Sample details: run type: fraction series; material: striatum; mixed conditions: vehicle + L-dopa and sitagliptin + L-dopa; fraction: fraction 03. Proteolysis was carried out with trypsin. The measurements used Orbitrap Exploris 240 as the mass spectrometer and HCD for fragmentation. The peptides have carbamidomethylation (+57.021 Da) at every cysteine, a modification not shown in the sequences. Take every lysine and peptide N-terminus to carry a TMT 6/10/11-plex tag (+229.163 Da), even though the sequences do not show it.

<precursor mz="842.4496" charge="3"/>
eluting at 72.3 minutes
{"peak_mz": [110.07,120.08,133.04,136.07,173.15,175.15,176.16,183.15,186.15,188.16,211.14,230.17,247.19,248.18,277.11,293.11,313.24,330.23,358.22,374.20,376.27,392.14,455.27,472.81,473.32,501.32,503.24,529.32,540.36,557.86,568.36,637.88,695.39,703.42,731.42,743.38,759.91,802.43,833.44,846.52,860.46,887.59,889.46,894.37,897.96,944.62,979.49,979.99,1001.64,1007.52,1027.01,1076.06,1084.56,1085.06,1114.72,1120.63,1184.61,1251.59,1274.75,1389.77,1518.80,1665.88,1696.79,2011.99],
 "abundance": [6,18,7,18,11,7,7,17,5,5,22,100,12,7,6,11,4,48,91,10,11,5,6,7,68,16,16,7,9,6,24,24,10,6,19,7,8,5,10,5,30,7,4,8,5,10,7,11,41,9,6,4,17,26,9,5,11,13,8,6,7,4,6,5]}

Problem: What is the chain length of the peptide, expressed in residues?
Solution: 16 residues.

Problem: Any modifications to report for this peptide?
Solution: No modifications to list.

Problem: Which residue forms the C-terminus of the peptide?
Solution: Lysine, symbol K.

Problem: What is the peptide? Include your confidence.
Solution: QPLYEFEDCLGGGKPK [near certain, 99%]

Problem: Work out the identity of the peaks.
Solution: y1 at 376.27, y2 at 473.32, y4 at 887.59, y5 at 944.62, y5^2 at 472.81, y6 at 1001.64, y6^2 at 501.32, y7 at 1114.72, y7^2 at 557.86, y8 at 1274.75, y8^2 at 637.88, y9 at 1389.77, y9^2 at 695.39, y10 at 1518.80, y10^2 at 759.91, y11 at 1665.88, y11^2 at 833.44, y12^2 at 897.96, y13^2 at 979.49, y15^2 at 1084.56, b1 at 358.22, b2 at 455.27, b3 at 568.36, b4 at 731.42, b5 at 860.46, b6 at 1007.52, b8 at 1251.59, b14^2 at 1027.01, y15-NH3^2 at 1076.06, a1 at 330.23, a3 at 540.36, a4 at 703.42, int PL-CO at 183.15, int PL at 211.14, int EF at 277.11, int YE at 293.11, int PLY at 374.20, int FED at 392.14, int PLYE at 503.24, int GGGK at 529.32, imm. F at 120.08, imm. C(cam) at 133.04, imm. Y at 136.07, intact tag at 230.17, y13^2 M+1 at 979.99, y15^2 M+1 at 1085.06